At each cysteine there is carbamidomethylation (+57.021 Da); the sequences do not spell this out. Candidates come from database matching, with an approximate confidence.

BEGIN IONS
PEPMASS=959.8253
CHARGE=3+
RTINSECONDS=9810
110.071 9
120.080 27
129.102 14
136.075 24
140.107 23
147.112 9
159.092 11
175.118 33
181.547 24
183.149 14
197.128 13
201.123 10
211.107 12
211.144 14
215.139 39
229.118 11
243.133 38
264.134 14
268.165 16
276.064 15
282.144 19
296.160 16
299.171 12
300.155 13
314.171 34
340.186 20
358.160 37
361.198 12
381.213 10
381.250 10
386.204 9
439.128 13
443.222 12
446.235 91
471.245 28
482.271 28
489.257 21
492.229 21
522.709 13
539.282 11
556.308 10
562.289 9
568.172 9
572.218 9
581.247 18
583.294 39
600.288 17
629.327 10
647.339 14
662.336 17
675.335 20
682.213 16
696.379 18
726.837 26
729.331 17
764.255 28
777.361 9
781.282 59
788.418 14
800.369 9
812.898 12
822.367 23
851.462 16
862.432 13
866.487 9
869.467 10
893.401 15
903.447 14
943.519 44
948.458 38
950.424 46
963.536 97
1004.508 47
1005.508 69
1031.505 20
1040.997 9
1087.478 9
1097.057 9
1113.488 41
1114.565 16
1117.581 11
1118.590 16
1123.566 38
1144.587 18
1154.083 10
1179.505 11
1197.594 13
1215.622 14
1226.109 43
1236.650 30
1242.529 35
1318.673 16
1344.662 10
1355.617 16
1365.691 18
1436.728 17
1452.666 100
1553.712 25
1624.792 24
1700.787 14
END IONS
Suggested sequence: ELALGSNK[+56.0262]LGDVGMAELCPGLLHPSSR
Reliability: high
Modified residues: propionylation on K8; Error: +0.6 ppm; Cleavages seen: 20 of 26; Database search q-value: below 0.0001; Protein: Ribonuclease inhibitor (RNH1, P13489); Location: 231-257
What each peak is:
H immonium 110.071
y1 175.118
a2 215.139
b2 243.133
int(PGL) 268.165
b3-18 296.160
b3 314.171
int(PGLL) 381.250
int(SNK[+56.0262]) 386.204
int(GSNK[+56.0262]) 443.222
y4 446.235
y9(2+) 482.271
y10(2+) 562.289
y5 583.294
b13-17(2+) 647.339
y6 696.379
y15(2+) 812.898
b8-18 851.462
y16(2+) 862.432
y8 866.487
b8 869.467
y18(2+) 948.458
y9 963.536
y20(2+) 1097.057
y10 1123.566
y21(2+) 1154.083
y22(2+) 1197.594
y23(2+) 1226.109
y11 1236.650
y12 1365.691
y13 1436.728
y15 1624.792

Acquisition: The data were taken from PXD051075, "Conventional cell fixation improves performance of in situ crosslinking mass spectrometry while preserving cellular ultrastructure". Organisms in this study: Escherichia coli and Homo sapiens. The peptides result from digestion with trypsin. Mass spectrometer Orbitrap Eclipse, fragmentation HCD.